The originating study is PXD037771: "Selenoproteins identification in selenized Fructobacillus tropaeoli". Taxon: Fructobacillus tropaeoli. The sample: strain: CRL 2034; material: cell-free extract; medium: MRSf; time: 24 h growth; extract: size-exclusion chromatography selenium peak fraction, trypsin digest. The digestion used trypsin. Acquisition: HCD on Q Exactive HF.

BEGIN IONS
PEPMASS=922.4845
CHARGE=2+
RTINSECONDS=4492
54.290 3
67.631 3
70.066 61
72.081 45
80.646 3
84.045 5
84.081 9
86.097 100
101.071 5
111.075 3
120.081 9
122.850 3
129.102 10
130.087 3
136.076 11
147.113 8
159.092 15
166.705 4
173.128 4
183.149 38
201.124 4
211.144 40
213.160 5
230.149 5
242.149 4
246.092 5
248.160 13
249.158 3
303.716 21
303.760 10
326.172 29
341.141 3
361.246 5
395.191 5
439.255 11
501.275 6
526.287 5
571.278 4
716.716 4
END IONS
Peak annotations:
y1	147.11
y2	248.16
y3	361.25
b2	211.14
b4	439.26
b5	526.29
y1-H2O	129.10
y1-NH3	130.09
y2-H2O	230.15
a2	183.15
int. VT-CO	173.13
int. VT	201.12
int. PID	326.17
immonium P	70.07
immonium V	72.08
immonium K-NH3	84.08
immonium L/I	86.10
immonium W	159.09
Top hit: LPIDSWVTDGVNWLTK [high]
Theoretical neutral mass: 1842.9516 Da
Cleavages seen: 6 of 15
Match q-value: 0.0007
Neutral mass: 1842.954 Da